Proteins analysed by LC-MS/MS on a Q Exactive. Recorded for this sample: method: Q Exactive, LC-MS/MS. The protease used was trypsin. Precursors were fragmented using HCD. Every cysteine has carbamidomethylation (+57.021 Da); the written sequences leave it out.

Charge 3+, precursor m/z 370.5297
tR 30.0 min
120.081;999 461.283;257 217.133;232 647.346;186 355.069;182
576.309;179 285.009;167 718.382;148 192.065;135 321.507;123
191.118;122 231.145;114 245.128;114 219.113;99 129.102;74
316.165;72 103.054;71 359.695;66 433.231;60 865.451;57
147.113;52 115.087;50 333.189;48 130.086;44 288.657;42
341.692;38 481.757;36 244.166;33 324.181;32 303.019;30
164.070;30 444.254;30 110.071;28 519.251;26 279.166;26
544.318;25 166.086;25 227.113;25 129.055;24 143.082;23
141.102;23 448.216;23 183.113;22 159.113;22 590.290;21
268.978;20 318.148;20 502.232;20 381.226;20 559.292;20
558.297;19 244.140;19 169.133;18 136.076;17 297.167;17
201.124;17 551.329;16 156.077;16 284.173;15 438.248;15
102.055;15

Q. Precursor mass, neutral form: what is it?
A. Subtract 1.00728 from the m/z and multiply the result by 3: 1108.567 Da.

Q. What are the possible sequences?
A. FPFAAN(deam)SRAK, 99%

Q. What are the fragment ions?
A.
115.087 AA-28 internal
120.081 Imm-F
129.102 y1-18
130.086 y1-17
143.082 AA internal
147.113 y1
191.118 FA-28 internal
201.124 y2-17
217.133 a2
219.113 FA internal
231.145 y4(2+)
244.140 SR internal
245.128 b2
288.657 y5(2+)
316.165 PFA internal
321.507 y9(3+)
324.181 y6(2+)
359.695 y7(2+)
433.231 y8(2+)
444.254 y4-17
461.283 y4
481.757 y9(2+)
502.232 PFAAN(deam) internal
558.297 y5-18
576.309 y5
647.346 y6
718.382 y7
865.451 y8